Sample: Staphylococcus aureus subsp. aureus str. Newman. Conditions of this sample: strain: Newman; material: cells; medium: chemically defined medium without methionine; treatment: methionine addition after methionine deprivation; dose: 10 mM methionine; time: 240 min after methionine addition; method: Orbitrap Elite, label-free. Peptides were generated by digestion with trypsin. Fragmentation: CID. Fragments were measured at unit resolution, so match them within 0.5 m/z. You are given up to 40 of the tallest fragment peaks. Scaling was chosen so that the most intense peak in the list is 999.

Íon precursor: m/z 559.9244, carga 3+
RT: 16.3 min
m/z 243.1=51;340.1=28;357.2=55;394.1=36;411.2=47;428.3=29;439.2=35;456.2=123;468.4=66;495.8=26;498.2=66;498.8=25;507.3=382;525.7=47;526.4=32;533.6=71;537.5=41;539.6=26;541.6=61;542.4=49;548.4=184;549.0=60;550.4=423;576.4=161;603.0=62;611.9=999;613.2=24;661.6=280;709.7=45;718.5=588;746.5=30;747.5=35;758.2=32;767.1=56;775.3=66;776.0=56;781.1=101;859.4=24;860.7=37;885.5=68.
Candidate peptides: {"[+57.0215]-ANNVATDANHSYTSR": "fair"}
Measured neutral mass: 1676.751 Da
What each peak is:
m/z 243.1=51 (b2+);340.1=28 (b3-NH3+);357.2=55 (b3+);394.1=36 (?);411.2=47 (?);428.3=29 (?);439.2=35 (b4-NH3+);456.2=123 (b4+);468.4=66 (y8++);495.8=26 (?);498.2=66 (?);498.8=25 (?);507.3=382 (?);525.7=47 (y9++);526.4=32 (?);533.6=71 (?);537.5=41 (?);539.6=26 (?);541.6=61 (?);542.4=49 (?);548.4=184 (?);549.0=60 (?);550.4=423 (?);576.4=161 (y10++);603.0=62 (?);611.9=999 (y11++);613.2=24 (y5+);661.6=280 (y12++);709.7=45 (?);718.5=588 (y13++);746.5=30 (?);747.5=35 (?);758.2=32 (?);767.1=56 (?);775.3=66 (y14++);776.0=56 (?);781.1=101 (?);859.4=24 (?);860.7=37 (?);885.5=68 (?).